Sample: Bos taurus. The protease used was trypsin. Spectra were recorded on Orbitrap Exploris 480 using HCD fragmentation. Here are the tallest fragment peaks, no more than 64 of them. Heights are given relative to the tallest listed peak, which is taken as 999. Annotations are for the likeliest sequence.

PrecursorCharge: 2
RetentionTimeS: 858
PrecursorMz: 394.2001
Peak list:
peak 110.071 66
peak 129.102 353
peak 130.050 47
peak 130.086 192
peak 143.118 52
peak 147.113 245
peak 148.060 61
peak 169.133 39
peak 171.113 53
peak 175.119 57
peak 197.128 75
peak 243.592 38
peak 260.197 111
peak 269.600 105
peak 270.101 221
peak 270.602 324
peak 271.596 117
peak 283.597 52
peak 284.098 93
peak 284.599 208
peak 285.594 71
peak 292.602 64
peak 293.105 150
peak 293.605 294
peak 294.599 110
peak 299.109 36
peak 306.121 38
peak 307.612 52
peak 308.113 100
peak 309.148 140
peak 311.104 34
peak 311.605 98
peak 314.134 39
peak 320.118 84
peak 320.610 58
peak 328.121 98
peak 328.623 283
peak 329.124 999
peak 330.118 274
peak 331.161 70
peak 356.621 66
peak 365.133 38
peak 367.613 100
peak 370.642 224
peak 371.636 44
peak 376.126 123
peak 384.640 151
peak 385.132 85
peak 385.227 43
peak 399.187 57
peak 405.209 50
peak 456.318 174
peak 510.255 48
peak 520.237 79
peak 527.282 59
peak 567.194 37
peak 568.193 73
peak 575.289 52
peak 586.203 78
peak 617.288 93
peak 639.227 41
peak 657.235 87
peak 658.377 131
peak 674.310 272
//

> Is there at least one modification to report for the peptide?
The answer is no.

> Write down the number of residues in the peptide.
The peptide has 8 residues.

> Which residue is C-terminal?
K = lysine.

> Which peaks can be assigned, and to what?
  147.113 y1
  405.209 y4
  520.237 y5
  617.288 y6
  309.148 y6^2
  674.310 y7
  171.113 b2
  129.102 y1-H2O
  130.086 y1-NH3
  143.118 a2

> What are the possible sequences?
IGPDNSGK (confidence 99%)

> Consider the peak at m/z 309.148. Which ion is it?
mz=309.148; ion=y6^2; description=the last 6 residues (PDNSGK), charge 2+

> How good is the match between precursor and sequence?
Since the calculated m/z is 394.2009, the error works out to -1.9 ppm.